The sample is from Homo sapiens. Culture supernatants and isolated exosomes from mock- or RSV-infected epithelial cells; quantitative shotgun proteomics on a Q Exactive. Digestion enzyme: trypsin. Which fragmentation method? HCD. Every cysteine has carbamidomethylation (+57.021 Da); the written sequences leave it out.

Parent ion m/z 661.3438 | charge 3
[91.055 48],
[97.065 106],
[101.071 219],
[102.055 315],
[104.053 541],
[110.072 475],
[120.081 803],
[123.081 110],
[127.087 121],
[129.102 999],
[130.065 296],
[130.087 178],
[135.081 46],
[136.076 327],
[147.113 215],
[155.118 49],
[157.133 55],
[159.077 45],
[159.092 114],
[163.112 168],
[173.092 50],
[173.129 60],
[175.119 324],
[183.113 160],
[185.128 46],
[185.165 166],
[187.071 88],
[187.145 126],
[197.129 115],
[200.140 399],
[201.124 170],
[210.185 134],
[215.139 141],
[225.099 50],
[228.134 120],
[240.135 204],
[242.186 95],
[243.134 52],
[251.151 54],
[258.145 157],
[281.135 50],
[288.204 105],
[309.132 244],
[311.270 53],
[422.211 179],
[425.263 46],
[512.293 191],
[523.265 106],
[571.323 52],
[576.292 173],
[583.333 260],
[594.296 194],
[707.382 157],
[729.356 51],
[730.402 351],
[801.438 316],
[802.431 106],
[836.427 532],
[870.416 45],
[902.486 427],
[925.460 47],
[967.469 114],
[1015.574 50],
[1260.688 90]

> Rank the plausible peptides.
(+43.01)-GAHLTALEMLTAFASHIR
Reliability: 0.90
Not ruled out: -

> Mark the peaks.
102.06: imm E; 104.05: imm M; 110.07: imm H; 120.08: imm F; 157.13: AL-CO internal; 159.08: AS internal; 173.09: TA internal; 175.12: y(1); 185.13: AL internal; 187.15: LT-CO internal; 197.13: LT-H2O internal; 215.14: LT internal; 225.10: SH internal; 243.13: LE internal; 251.15: HL internal; 281.14: a(3); 288.20: y(2); 309.13: b(3); 422.21: b(4); 425.26: y(3); 512.29: y(4); 523.27: b(5); 576.29: b(6)-H2O; 583.33: y(5); 594.30: b(6); 707.38: b(7); 730.40: y(6); 801.44: y(7); 836.43: b(8); 902.49: y(8); 967.47: b(9); 1015.57: y(9)

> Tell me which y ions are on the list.
y1, y2, y3, y4, y5, y6, y7, y8 and y9.

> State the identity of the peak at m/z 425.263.
m/z 425.263, ion y(3), the last 3 residues (HIR), charge 1+.

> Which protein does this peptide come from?
Large ribosomal subunit protein mL53 (MRPL53, Q96EL3), residues 78 to 95.